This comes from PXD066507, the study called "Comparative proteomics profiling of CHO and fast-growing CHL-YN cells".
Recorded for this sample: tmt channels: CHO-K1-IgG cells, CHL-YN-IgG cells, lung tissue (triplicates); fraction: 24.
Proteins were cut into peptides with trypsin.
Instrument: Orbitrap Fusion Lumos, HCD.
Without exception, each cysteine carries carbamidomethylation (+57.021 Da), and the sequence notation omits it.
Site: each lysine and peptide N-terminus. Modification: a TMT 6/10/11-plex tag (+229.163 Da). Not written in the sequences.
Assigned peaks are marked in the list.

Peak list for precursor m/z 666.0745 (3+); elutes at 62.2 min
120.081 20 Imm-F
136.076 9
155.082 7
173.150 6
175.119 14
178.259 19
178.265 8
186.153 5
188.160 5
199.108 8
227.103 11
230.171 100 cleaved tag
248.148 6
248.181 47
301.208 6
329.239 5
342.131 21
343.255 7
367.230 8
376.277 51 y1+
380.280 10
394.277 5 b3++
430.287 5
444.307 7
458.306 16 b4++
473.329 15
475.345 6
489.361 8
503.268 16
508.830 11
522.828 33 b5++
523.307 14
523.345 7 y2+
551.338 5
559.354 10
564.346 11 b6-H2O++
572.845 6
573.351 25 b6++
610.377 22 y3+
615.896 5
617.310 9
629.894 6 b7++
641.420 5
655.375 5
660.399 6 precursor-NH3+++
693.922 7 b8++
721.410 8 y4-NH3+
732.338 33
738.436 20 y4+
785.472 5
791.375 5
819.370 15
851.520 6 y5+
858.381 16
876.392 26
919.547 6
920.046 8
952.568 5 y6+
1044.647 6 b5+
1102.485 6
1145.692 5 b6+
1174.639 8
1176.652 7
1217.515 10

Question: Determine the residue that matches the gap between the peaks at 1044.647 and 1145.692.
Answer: Delta = 101.045; match: threonine (T) (residue mass 101.048).

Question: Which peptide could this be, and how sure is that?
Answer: KSLQETIQSFK (confidence 99%)

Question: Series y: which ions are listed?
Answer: y1, y2, y3, y4, y5 and y6.